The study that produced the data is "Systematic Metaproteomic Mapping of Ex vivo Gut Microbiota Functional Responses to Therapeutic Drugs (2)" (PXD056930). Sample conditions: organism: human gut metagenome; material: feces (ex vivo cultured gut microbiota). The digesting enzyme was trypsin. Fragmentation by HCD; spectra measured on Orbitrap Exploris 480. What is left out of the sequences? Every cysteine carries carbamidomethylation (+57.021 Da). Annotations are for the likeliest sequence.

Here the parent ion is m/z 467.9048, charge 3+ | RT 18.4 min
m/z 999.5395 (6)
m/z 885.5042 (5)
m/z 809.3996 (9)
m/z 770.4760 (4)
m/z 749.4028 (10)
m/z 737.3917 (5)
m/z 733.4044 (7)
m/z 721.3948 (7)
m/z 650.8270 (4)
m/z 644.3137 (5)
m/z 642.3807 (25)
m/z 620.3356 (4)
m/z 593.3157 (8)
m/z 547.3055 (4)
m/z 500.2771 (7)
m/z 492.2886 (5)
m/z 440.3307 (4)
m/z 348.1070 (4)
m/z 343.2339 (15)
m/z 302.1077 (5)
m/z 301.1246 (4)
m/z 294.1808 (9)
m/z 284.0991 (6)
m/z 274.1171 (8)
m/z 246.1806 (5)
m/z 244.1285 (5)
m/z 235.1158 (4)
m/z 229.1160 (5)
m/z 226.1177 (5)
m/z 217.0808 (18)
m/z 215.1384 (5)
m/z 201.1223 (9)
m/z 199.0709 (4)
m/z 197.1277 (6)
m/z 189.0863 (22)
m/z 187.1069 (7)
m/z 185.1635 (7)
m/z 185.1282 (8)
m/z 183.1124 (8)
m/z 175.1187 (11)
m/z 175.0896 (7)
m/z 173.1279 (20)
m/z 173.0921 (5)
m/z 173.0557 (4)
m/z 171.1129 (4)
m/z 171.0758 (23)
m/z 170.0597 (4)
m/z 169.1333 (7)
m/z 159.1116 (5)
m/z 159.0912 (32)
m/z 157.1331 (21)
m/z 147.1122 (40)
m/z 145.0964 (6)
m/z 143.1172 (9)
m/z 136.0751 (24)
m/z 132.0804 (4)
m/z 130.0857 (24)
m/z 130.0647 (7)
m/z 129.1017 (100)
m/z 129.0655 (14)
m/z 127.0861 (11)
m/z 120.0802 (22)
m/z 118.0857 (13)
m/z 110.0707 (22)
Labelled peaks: 147.1122 y1, 246.1806 y2, 343.2339 y3, 642.3807 y6, 770.4760 y7, 885.5042 y8, 999.5395 y9, 500.2771 y9++, 593.3157 y10++, 650.8270 y11++, 217.0808 b2, 129.1017 y1-H2O, 130.0857 y1-NH3, 199.0709 b2-H2O, 189.0863 a2, 159.0912 imm(W)
Ranked matches: {"TDWNDKPTTPVK": "99%"}
Chemical formula: C62H96N16O21; Calculated monoisotopic mass: 1400.6936 Da; Error: -0.7 ppm; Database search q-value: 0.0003; Neutral mass: 1400.693 Da; Residues whose order the peaks leave open: P7-T9